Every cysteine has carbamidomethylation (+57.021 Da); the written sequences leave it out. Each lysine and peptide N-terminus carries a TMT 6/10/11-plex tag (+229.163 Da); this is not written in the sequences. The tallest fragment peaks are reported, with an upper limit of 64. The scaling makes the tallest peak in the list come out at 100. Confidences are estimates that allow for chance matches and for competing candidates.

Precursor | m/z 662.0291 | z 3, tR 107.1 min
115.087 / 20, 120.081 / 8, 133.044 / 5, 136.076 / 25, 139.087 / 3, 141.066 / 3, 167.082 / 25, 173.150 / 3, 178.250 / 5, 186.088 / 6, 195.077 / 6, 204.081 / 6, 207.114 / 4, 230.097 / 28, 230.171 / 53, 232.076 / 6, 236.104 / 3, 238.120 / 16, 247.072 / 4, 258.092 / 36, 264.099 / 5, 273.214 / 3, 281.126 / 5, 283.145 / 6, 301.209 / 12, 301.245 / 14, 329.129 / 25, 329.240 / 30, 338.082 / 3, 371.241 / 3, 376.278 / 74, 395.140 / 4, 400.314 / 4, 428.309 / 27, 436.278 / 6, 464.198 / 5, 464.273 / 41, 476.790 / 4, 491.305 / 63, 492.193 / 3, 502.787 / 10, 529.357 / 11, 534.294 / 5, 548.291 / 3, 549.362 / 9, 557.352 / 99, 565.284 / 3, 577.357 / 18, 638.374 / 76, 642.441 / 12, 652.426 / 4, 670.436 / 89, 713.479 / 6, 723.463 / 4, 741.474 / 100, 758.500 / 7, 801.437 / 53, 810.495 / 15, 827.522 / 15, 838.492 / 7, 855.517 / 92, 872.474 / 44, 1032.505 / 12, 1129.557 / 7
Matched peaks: {"741.474": "b5", "557.352": "b3", "855.517": "b6", "670.436": "b4", "638.374": "y3", "376.278": "y1", "491.305": "y2", "801.437": "y4", "230.171": "cleaved tag", "872.474": "y5", "258.092": "internal-PC", "329.240": "b1", "230.097": "internal-PC-CO", "428.309": "b2", "329.129": "internal-PCA", "136.076": "imm Y", "827.522": "a6", "301.245": "a1", "1032.505": "y6", "642.441": "a4", "529.357": "a3", "120.081": "imm F", "1129.557": "y7", "838.492": "b6-NH3", "232.076": "internal-CA", "186.088": "internal-AN", "204.081": "internal-CA-CO", "713.479": "a5", "133.044": "imm C(cam)", "400.314": "a2", "723.463": "b5-H2O", "395.140": "internal-CAY", "652.426": "b4-H2O", "492.193": "internal-PCAY", "565.284": "y7²⁺"}
Best candidate: VVELANPCAYFDK - 99%
PTMs: only the fixed ones
Explained intensity: 81%
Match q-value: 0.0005
Organism: Desulfitobacterium hafniense
Measured neutral mass: 1983.065 Da
Stretches of unproven order: none

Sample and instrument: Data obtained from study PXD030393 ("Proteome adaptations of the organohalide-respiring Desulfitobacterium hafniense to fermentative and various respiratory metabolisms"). Sampled organism(s): Desulfitobacterium hafniense DCB-2. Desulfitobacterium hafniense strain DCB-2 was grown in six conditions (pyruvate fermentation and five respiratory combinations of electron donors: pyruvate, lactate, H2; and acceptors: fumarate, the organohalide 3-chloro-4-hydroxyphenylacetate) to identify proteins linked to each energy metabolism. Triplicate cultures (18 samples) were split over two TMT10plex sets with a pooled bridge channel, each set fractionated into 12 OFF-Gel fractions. Conditions of this sample: strain: DCB-2; material: cells; extract: OFF-Gel peptide fraction; fraction: 02. Digestion: trypsin. Tandem mass spectra were obtained on Orbitrap Fusion Lumos by means of HCD fragmentation.